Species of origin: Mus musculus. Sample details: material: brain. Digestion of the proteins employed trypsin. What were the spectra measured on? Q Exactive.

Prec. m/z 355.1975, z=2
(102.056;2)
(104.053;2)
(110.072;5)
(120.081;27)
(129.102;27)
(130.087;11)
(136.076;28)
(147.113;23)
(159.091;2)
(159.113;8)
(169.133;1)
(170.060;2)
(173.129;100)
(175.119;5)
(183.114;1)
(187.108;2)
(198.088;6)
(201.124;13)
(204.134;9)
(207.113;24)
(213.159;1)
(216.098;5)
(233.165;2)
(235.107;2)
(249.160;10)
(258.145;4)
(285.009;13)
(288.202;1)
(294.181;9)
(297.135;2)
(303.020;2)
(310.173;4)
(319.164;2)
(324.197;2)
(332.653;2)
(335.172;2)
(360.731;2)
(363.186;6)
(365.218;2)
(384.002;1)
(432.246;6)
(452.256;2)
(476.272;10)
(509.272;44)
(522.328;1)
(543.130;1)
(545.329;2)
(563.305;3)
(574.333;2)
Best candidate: SLGSAFK
Estimated probability: 95%
Modifications: none
Explained intensity: 61%
Protein: A kinase anchor protein 11 (Akap11, E9Q777)
Neutral mass: 708.380 Da
Order taken from the database: S1-L2
Peak annotations: 120.08 -> imm F; 129.10 -> y1-H2O+; 130.09 -> y1-NH3+; 147.11 -> y1+; 173.13 -> a2+; 183.11 -> b2-H2O+; 198.09 -> internal-GSA-H2O; 201.12 -> b2+; 216.10 -> internal-GSA; 258.15 -> b3+; 294.18 -> y2+; 365.22 -> y3+; 509.27 -> y5+